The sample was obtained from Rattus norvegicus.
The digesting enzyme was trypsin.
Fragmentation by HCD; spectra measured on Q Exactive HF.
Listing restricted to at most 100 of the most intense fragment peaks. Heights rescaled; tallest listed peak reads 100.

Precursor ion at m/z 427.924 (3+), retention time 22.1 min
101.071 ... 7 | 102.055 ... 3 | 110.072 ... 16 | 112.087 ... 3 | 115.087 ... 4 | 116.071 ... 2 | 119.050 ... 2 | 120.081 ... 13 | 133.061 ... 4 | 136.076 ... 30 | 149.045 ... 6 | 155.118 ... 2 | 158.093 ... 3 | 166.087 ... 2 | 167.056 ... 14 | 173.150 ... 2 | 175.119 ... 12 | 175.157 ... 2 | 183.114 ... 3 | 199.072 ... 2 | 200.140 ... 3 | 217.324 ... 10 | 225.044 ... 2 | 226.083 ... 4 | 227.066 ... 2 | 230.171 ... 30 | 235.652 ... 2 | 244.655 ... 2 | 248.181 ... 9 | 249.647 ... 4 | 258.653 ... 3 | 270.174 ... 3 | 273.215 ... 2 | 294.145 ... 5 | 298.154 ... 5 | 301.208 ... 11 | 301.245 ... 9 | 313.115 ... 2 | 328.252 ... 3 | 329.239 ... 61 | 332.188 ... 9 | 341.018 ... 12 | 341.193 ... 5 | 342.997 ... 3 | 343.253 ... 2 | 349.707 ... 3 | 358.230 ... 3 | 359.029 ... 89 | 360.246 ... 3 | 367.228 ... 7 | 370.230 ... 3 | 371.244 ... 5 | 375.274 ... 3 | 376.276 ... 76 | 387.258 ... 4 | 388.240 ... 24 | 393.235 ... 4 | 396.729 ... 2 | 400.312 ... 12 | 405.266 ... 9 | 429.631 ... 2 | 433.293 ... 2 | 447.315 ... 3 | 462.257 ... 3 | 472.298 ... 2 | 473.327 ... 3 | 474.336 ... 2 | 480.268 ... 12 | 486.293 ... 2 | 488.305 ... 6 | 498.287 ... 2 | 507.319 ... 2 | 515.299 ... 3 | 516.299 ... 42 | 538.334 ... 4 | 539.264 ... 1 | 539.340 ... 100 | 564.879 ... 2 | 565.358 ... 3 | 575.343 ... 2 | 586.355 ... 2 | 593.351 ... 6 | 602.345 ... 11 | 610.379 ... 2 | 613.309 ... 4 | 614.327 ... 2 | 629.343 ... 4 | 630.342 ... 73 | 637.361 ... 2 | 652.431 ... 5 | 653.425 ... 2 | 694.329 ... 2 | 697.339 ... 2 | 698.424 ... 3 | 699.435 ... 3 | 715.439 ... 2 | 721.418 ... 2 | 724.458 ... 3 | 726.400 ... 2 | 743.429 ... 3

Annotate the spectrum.
- 376.28: y_1 +K(tmt)
- 539.34: y_2 +Y
- 270.17: y_2 2+
- 652.43: y_3 +I
- 301.21: b_1 +(tmt)-A
- 388.24: b_2 +S
- 516.30: b_3 +Q
- 630.34: b_4 +N
- 743.43: b_5 +I
- 370.23: b_2-H2O
- 498.29: b_3-H2O
- 613.31: b_4-NH3
- 726.40: b_5-NH3
- 273.22: a_1
- 360.25: a_2
- 488.31: a_3
- 602.35: a_4
- 101.07: imm Q
- 136.08: imm Y
- 230.17: intact tag

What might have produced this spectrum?
(tmt)-ASQNIYK(tmt) [98%]

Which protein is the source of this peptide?
Ig-like domain-containing protein (A0ABK0M3W3), residues 44 to 50 (not unique: other genes encoding it, 4).

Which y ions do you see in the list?
y1, y2 and y3.